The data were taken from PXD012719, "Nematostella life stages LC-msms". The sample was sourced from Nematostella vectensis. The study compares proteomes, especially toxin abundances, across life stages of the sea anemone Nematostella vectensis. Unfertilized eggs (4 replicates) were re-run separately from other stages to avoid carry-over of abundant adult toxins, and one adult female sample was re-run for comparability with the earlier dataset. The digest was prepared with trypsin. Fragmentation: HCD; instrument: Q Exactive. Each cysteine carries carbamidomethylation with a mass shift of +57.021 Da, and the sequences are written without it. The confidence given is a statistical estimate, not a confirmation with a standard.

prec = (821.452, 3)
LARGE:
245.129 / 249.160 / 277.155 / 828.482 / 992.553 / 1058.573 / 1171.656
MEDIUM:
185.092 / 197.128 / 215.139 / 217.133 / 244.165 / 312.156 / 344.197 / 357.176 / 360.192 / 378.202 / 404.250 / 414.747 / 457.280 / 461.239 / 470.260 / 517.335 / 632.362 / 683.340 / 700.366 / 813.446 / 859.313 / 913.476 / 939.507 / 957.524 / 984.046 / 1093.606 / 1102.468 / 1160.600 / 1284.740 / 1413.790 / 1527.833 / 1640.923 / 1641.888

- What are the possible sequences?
  YLTTPFVLNELLTEPVDLKEK
Estimated confidence: confident

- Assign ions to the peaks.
  197.128: PV internal, 215.139: LT internal, 217.133: PF-28 internal, 245.129: PF internal, 249.160: a2, 277.155: b2, 312.156: PVD internal, 344.197: PFV internal, 357.176: LNE internal, 360.192: b3-18, 378.202: b3, 404.250: y3, 414.747: y7^2, 457.280: PFVL internal, 461.239: b4-18, 470.260: y8-18^2, 517.335: y4, 632.362: y5, 700.366: PFVLNE internal, 828.482: y7, 939.507: y8-18, 957.524: y8, 984.046: y17-17^2, 992.553: y17^2, 1058.573: y9, 1093.606: y19^2, 1160.600: b10-18, 1171.656: y10, 1284.740: y11, 1413.790: y12, 1527.833: y13, 1640.923: y14

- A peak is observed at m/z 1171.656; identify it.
  m/z 1171.656 is y10: the last 10 residues (LTEPVDLKEK), charge 1+.

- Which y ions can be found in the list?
  y3, y4, y5, y7, y8, y9, y10, y11, y12, y13, y14, y17 and y19.

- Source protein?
  Gasdermin pore forming domain-containing protein (NEMVEDRAFT_v1g248453, A7T146), residues 52 to 72.